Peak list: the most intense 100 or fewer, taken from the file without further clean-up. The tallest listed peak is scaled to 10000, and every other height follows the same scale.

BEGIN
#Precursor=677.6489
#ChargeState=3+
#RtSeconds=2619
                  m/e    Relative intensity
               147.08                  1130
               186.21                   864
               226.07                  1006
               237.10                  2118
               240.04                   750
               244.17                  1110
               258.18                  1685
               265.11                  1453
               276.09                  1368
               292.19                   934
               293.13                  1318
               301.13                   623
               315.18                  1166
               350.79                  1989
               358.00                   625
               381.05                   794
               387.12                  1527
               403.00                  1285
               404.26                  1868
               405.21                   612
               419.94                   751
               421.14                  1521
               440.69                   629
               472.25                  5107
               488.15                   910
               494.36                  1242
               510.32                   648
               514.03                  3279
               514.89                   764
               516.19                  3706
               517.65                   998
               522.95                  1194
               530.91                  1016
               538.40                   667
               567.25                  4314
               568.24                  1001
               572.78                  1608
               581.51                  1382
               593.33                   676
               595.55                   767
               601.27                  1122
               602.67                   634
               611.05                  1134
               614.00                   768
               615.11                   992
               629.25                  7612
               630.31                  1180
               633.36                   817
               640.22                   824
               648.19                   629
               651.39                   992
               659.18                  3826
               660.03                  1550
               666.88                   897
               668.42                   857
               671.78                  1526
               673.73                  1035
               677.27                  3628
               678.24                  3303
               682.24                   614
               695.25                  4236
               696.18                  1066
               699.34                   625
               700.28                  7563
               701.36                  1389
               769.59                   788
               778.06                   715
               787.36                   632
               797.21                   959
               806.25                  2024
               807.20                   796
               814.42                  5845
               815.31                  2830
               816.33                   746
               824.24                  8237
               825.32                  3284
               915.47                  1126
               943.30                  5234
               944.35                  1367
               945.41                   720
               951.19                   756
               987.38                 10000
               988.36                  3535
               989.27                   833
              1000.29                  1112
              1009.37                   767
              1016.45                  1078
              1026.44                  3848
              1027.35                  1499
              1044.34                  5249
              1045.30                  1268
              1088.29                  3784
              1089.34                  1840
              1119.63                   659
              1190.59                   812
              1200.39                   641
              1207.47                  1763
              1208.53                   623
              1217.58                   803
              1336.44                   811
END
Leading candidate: RTEELANETYEQYQEK (prob. 0.99)
Modified residues: none
Monoisotopic mass: 2029.9229 Da
Precursor error: +1.0 ppm
Intensity explained: 60%
Backbone bonds with an ion: 14 of 15
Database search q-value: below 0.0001
From protein: ATP synthase subunit b (atpF, D6GTQ6)
Location: 58-73
Measured neutral mass: 2029.925 Da
Ion assignments:
y1 147.08
y2 276.09
y3 404.26
y4 567.25
y5 695.25
y6 824.24
y7 987.38
y7^2 494.36
y8 1088.29
y9 1217.58
b2 258.18
b3 387.12
b4 516.19
b5 629.25
b5^2 315.18
b6 700.28
b6^2 350.79
b8^2 472.25
b9 1044.34
b9^2 522.95
b10 1207.47
b11 1336.44
y9-NH3 1200.39
b2-H2O 240.04
b6-H2O 682.24
b7-NH3 797.21
a4 488.15
b7 or b13^2 814.42
b8 or b15^2 943.30
parent-H2O^3 671.78
y3 M+1 405.21
y4 M+1 568.24
b5 M+1 630.31
y5 M+1 696.18
b6 M+1 701.36
y6 M+1 825.32
y7 M+1 988.36
b9 M+1 1045.30
y8 M+1 1089.34
b10 M+1 1208.53

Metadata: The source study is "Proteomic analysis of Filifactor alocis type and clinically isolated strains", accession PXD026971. Sampled organism(s): Filifactor alocis. Recorded for this sample: material: cells; medium: fastidious anaerobe agar; time: 3 days; extract: tryptic digest (PreOmics iST). The proteins had been digested by trypsin. MS instrument: Orbitrap Fusion | fragmentation: HCD. Low-resolution MS/MS; allow 0.5 m/z on fragment masses.